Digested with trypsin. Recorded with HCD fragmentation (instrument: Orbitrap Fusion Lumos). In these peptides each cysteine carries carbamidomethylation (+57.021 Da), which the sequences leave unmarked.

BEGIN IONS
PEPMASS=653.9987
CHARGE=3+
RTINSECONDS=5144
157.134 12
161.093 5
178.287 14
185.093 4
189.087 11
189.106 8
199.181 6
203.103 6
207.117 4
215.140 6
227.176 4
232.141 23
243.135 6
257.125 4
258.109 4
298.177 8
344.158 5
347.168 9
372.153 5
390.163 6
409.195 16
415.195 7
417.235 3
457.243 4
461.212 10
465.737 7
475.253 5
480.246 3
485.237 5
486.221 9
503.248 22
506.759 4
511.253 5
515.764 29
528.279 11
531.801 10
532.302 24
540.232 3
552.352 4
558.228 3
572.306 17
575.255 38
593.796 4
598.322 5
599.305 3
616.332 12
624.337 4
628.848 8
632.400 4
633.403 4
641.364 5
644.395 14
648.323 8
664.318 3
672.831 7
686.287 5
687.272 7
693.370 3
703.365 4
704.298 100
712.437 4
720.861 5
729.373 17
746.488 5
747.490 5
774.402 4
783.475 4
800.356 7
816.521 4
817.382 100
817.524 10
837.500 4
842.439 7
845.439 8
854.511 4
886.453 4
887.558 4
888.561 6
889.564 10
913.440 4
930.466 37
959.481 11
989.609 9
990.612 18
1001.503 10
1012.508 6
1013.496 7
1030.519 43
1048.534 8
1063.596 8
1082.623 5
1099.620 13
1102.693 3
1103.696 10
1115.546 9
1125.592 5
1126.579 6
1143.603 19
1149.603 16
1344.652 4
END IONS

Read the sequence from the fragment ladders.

Given a precursor m/z of 653.9987 and a charge of 3+, the neutral mass equals 1958.974 Da.

We read the y series from the C-terminus, starting from water plus a proton (19.018):
y2 232.141: +213.123 = perhaps G + R, or N + V (order unknown)
y3 347.168: +115.027 = tentatively D
y4 461.212: +114.044 = N
y5 575.255: +114.043 = N
y6 704.298: +129.043 = E
y7 817.382: +113.084 = L/I
y8 930.466: +113.084 = L/I
y9 1001.503: +71.037 = A
y10 1115.546: +114.043 = N
y(n) 1344.652: +229.106 = perhaps Q + T (order unknown)
Subtract the last y ion from the whole peptide (MH+): 615.33 = a gap of unknown composition

b ions: N-terminus first, starting mass one proton (1.007):
b2 189.087: +188.080 = perhaps G + M, or S + T (order unknown)
b4 390.163: +201.076 = perhaps N + S (order unknown)
b5 503.248: +113.085 = L/I
b6 616.332: +113.084 = L/I
b7 703.365: +87.033 = S
b8 774.402: +71.037 = A
b9 845.439: +71.037 = A
b10 959.481: +114.042 = N
b11 1030.519: +71.038 = A
b12 1143.603: +113.084 = L/I

These singly charged ions give only part of the sequence: <gap 188.080><gap 201.076>LLSAANALLENN<gap 115.027><gap 213.123>. Leu and Ile weigh the same, so both are written L.

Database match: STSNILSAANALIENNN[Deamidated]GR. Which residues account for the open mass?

Gap 188.080 -> ST (188.080)
Gap 201.076 -> SN (201.075)
Gap 115.027 -> N[Deamidated] (115.027)
Gap 213.123 -> GR (213.123)
The whole peptide comes to 1958.966 Da, against 1958.974 measured.

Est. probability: 0.99
Annotated peaks:
232.141  y(2) +GR
347.168  y(3) +N[Deamidated]
461.212  y(4) +N
575.255  y(5) +N
704.298  y(6) +E
817.382  y(7) +I
409.195  y(7)++
930.466  y(8) +L
465.737  y(8)++
1001.503  y(9) +A
1115.546  y(10) +N
593.796  y(11)++ +A
1344.652  y(13) +SA
672.831  y(13)++
729.373  y(14)++ +L
886.453  y(17)++ +SNI
189.087  b(2) +ST
390.163  b(4) +SN
503.248  b(5) +I
616.332  b(6) +L
703.365  b(7) +S
774.402  b(8) +A
845.439  b(9) +A
959.481  b(10) +N
1030.519  b(11) +A
1143.603  b(12) +L
558.228  y(5)-NH3
686.287  y(6)-H2O
687.272  y(6)-NH3
800.356  y(7)-NH3
913.440  y(8)-NH3
664.318  y(13)-NH3++
720.861  y(14)-NH3++
258.109  b(3)-H2O
372.153  b(4)-H2O
485.237  b(5)-H2O
486.221  b(5)-NH3
598.322  b(6)-H2O
599.305  b(6)-NH3
1012.508  b(11)-H2O
1013.496  b(11)-NH3
1125.592  b(12)-H2O
1126.579  b(12)-NH3
161.093  a(2)
475.253  a(5)
648.323  p-NH3+++
199.181  internal IL-CO
215.140  internal IE-CO
227.176  internal IL
243.135  internal IE
257.125  internal AAN
344.158  internal SAAN